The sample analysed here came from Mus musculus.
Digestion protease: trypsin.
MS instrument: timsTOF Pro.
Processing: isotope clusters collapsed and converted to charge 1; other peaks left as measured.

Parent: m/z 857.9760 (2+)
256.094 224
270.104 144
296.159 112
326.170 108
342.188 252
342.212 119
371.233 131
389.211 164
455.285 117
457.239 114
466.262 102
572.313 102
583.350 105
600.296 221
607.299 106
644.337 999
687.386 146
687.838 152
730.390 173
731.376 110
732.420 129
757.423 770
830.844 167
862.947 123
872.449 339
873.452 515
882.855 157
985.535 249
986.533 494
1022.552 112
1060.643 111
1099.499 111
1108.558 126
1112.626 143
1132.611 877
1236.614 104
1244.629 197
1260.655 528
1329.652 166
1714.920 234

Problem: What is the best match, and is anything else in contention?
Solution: LDILQFLDIGPDVTR
Confidence in the match: 99%

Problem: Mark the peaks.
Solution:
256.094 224 unassigned
270.104 144 unassigned
296.159 112 unassigned
326.170 108 unassigned
342.188 252 unassigned
342.212 119 unassigned
371.233 131 unassigned
389.211 164 unassigned
455.285 117 b4
457.239 114 unassigned
466.262 102 unassigned
572.313 102 unassigned
583.350 105 b5
600.296 221 unassigned
607.299 106 unassigned
644.337 999 y6
687.386 146 y12^2+
687.838 152 unassigned
730.390 173 unassigned
731.376 110 unassigned
732.420 129 unassigned
757.423 770 y7
830.844 167 unassigned
862.947 123 unassigned
872.449 339 y8
873.452 515 unassigned
882.855 157 unassigned
985.535 249 y9
986.533 494 unassigned
1022.552 112 unassigned
1060.643 111 unassigned
1099.499 111 unassigned
1108.558 126 unassigned
1112.626 143 unassigned
1132.611 877 y10
1236.614 104 unassigned
1244.629 197 unassigned
1260.655 528 y11
1329.652 166 unassigned
1714.920 234 unassigned

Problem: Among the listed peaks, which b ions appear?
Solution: b4 and b5.

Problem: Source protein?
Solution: Matrilin-2 (Matn2, O08746), residues 81 to 95; the same sequence is also encoded elsewhere (other genes: 1).